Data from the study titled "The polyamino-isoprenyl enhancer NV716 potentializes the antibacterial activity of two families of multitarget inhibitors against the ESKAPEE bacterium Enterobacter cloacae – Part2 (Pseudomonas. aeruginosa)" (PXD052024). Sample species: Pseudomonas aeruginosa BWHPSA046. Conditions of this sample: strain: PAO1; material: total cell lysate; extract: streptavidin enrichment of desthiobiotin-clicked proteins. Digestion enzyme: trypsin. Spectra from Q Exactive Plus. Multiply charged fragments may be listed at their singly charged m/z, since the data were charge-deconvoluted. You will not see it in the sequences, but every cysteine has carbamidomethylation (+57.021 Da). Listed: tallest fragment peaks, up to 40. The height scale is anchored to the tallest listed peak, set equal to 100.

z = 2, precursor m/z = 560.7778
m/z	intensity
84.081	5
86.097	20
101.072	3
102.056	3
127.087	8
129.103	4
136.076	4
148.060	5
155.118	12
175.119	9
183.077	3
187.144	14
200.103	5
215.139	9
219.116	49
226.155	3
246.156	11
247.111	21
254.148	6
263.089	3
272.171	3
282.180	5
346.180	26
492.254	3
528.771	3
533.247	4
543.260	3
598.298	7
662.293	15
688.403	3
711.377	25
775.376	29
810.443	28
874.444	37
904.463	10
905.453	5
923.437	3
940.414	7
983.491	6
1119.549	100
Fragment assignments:
- imm(L/I), 86.10
- imm(E), 102.06
- y1, 175.12
- a2, 219.12
- b2, 247.11
- y2, 272.17
- b3-CH4SO, 282.18
- b3, 346.18
- y4, 533.25
- y5-CH4SO, 598.30
- y5, 662.29
- y6-CH4SO, 711.38
- y6, 775.38
- y7-CH4SO, 810.44
- y7, 874.44
ID: M[+15.9949]VVIEM[+15.9949]NPR
Conf.: secure
Mods: oxidation on M1 and oxidation on M6; Mass error: -0.5 ppm; Share of listed intensity explained: 54%; Bonds covered: 6 of 8; Source protein: Carbamoyl phosphate synthase large chain (carB, P38100); Location: 295-303; Species: Pseudomonas aeruginosa; Observed mass: 1119.541 Da; Residues the ladder does not order: M1-V2, M6-N7